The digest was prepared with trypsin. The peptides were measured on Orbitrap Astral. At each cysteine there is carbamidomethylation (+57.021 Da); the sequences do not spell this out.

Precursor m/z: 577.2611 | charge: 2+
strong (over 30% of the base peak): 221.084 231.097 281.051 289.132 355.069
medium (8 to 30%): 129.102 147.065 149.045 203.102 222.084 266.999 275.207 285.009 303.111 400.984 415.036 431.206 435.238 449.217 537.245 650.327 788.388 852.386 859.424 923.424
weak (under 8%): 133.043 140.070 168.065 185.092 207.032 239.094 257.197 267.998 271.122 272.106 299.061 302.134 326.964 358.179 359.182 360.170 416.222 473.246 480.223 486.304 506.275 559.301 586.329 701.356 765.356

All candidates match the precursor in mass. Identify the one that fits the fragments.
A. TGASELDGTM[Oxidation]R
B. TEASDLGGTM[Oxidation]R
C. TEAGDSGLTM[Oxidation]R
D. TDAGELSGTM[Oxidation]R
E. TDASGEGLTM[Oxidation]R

The peptide is TEASDLGGTM[Oxidation]R (B). Compare the matched b and y ions: 1 for A, 8 for B, 4 for C, 1 for D and 0 for E.

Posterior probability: 0.99
Fragment assignments: {"a2": 203.10, "b2": 231.10, "b3": 302.13, "y4-CH4SO": 416.22, "y5-CH4SO": 473.25, "y4": 480.22, "y5": 537.25, "y6-CH4SO": 586.33, "y6": 650.33, "y7-CH4SO": 701.36, "y7": 765.36, "y8-CH4SO": 788.39, "y8": 852.39, "y9-CH4SO": 859.42, "y9": 923.42}